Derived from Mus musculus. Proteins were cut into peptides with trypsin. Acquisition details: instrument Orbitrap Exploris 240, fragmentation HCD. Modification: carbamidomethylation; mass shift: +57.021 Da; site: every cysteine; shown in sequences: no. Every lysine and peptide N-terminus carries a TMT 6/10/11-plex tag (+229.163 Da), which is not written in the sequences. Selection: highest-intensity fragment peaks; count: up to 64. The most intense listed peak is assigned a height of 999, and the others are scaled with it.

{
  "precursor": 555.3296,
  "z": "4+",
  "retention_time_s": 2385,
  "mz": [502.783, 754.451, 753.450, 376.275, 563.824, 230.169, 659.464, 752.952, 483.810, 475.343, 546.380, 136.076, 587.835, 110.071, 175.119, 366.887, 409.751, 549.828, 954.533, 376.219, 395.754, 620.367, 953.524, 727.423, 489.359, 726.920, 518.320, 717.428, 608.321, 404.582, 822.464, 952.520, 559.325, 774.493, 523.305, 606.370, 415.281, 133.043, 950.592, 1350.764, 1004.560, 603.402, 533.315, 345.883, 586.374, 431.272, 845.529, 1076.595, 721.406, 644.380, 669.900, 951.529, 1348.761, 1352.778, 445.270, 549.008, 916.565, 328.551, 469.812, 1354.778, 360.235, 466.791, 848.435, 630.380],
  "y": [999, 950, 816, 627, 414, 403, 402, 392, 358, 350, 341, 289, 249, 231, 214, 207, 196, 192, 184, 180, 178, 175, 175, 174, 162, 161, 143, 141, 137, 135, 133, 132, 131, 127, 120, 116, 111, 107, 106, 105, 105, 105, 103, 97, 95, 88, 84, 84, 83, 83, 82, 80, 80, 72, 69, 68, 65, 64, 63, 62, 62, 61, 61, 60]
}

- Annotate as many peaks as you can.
  376.275 = y1; 475.343 = y2; 603.402 = y3; 415.281 = b3^2; 483.810 = b4^2; 563.824 = b5^2; 376.219 = b5^3; 620.367 = b6^2; 669.900 = b7^2; 726.920 = b8^2; 586.374 = y3-NH3; 110.071 = immonium H; 133.043 = immonium C(cam); 136.076 = immonium Y; 230.169 = cleaved tag; 727.423 = b8^2 isotope

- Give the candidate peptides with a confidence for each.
  LKEHCIVNYQVK
Confidence in the match: high, 99%

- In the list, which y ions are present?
  y1, y2 and y3.